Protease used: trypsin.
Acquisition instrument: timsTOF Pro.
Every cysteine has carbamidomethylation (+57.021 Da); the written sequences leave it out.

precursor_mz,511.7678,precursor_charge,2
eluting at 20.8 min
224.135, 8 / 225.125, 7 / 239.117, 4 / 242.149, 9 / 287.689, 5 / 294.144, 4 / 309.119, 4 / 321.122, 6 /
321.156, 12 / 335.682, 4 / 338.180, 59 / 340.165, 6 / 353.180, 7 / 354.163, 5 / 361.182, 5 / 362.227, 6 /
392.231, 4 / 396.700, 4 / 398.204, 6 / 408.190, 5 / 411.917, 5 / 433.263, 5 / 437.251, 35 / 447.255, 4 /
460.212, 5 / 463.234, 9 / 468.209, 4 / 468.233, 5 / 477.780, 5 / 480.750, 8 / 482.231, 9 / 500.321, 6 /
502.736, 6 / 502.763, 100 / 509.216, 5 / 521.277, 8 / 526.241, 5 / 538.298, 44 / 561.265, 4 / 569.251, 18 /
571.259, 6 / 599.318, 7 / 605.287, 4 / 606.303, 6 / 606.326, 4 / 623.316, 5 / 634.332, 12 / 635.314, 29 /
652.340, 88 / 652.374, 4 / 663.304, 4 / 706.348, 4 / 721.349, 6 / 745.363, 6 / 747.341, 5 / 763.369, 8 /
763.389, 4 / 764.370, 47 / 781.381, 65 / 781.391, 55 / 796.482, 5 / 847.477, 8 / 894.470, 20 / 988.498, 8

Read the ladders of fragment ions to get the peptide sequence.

Taking the precursor at m/z 511.7678 with its charge of 2+, we get a neutral mass of 1021.521 Da.

Reading from the C-terminal end, the y series starts at water plus a proton (19.018):
y2 338.180: +319.162 = a gap that could be R + Y
y3 437.251: +99.071 = V
y4 538.298: +101.047 = T
y5 652.340: +114.042 = N
y6 781.381: +129.041 = E
y7 894.470: +113.089 = L/I
Subtracting the last y ion from MH+: 128.06 = Q

From these steps alone: QLENTV<319.162>. Leu and Ile weigh the same, so both are written L.

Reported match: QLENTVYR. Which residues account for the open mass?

Gap 319.162 -> YR (319.164)
Whole peptide: calculated 1021.519 Da, measured 1021.521.

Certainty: confident
Fragment ions: b_2-H2O at 224.135, b_2-NH3 at 225.125, b_2 at 242.149, y_2-NH3 at 321.156, y_2 at 338.180, b_3-H2O at 353.180, b_3-NH3 at 354.163, y_3 at 437.251, b_4-NH3 at 468.209, p-H2O^2 at 502.763, y_4-NH3 at 521.277, y_4 at 538.298, b_5-NH3 at 569.251, y_5-H2O at 634.332, y_5-NH3 at 635.314, y_5 at 652.340, y_6-H2O at 763.369, y_6 at 781.381, y_7 at 894.470